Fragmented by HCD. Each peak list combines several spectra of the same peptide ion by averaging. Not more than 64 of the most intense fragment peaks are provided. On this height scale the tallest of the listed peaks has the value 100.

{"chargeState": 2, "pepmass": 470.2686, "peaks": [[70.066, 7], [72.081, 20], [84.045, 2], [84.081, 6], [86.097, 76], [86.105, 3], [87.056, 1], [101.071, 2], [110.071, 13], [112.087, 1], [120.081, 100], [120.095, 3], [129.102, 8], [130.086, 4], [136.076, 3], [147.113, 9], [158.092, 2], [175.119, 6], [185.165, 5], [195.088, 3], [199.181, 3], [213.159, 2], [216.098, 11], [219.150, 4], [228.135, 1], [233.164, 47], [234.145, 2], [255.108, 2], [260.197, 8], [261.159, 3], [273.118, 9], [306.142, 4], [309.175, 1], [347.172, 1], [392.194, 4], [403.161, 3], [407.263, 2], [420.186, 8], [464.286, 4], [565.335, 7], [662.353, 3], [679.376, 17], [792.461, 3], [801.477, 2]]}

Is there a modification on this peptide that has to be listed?
No, none.

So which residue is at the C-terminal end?
Lysine, i.e. K.

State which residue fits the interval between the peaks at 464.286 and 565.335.
The residue matching the gap of 101.049 is threonine (T), residue mass 101.048.

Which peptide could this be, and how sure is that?
FINTGFIK [0.99]

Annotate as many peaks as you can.
immonium K-NH3: 84.081
immonium L/I: 86.097
immonium N: 87.056
immonium F: 120.081
y1-H2O+: 129.102
y1-NH3+: 130.086
y1+: 147.113
int(NT): 216.098
int(IN): 228.135
a2+: 233.164
int(NTG-H2O): 255.108
y2+: 260.197
b2+: 261.159
int(NTG): 273.118
int(TGF): 306.142
y3+: 407.263
int(NTGF): 420.186
y4+: 464.286
y5+: 565.335
y6+: 679.376
y7+: 792.461

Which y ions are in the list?
y1, y2, y3, y4, y5, y6 and y7.

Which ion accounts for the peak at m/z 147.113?
Peak at m/z 147.113, assigned y1+: the last residue (K), charge 1+.

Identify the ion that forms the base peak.
m/z 120.081 is labelled immonium F, which refers to the immonium ion of phenylalanine.

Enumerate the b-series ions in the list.
b2.